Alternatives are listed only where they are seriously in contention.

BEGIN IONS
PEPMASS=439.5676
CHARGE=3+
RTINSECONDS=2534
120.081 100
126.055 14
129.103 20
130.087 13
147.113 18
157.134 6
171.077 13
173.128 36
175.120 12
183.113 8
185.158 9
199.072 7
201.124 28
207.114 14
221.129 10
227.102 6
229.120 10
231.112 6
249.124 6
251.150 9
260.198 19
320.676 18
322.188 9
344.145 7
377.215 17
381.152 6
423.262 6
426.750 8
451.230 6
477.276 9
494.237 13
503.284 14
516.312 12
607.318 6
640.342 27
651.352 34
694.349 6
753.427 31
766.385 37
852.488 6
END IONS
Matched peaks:
| m/z | ion |
|---|---|
| 147.11 | y1 |
| 260.20 | y2 |
| 503.28 | y4 |
| 640.34 | y5 |
| 320.68 | y5++ |
| 753.43 | y6 |
| 377.22 | y6++ |
| 852.49 | y7 |
| 426.75 | y7++ |
| 477.28 | y8++ |
| 129.10 | y1-H2O |
| 130.09 | y1-NH3 |
| 199.07 | b2-H2O |
| 173.13 | TV-CO internal |
| 183.11 | TV-H2O internal |
| 201.12 | TV internal |
| 221.13 | FT-CO internal |
| 231.11 | FT-H2O internal |
| 249.12 | FT internal |
| 251.15 | LH internal |
| 381.15 | HNE internal |
| 494.24 | LHNE internal |
| 120.08 | imm F |
First choice: ESFTVLHNELK, 0.99
Chemical formula: C59H93N15O19 | Precursor mass error: +2.8 ppm | Share of listed intensity explained: 67% | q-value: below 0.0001 | From protein: Threonine synthase (thrC, Q57EN7) | Neutral mass: 1315.681 Da | Order taken from the database: E1-F3, N8-E9

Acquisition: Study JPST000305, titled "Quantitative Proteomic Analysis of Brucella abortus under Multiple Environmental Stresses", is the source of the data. The sample was obtained from Brucella abortus. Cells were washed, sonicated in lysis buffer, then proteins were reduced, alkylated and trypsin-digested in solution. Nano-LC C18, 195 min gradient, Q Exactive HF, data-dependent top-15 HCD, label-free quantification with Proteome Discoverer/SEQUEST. Proteins were subjected to digestion with trypsin.